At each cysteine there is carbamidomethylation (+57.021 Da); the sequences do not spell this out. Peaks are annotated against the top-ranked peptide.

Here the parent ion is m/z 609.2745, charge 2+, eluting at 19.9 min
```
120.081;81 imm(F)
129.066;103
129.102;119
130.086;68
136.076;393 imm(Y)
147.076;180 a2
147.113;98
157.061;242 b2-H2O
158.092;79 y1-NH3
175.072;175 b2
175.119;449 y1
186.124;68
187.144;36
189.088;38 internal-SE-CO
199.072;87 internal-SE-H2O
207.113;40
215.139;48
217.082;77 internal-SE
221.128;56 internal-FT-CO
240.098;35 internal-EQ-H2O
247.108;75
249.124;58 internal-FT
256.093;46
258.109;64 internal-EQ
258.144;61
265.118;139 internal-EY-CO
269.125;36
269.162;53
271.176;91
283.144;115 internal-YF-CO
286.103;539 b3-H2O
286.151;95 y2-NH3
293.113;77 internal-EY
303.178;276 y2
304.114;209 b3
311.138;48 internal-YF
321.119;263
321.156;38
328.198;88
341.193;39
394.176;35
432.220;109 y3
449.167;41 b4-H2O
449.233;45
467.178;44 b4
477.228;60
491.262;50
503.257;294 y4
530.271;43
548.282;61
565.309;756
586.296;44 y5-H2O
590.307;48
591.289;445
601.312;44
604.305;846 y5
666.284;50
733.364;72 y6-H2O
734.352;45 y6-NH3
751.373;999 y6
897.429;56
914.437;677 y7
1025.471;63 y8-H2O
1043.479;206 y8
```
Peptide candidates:
1) SSEYFTAEQR (confidence 99%)
Mods: none
Molecular formula: C52H76N14O20
Theoretical neutral mass: 1216.5360 Da
Precursor error: -1.3 ppm
Cleavages seen: 8 of 9
Protein match: Plectin (PLEC, Q15149)
Neutral mass: 1216.534 Da
Order not fixed by the main ion series: none

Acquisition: The sample derives from Homo sapiens. Recorded for this sample: clinical group: histologically normal; time: adult; material: monocytes; extract: basic reversed-phase peptide fractionation; method: basic reversed-phase fractionation, LTQ Orbitrap Elite; fraction: 13. Fragmentation: HCD.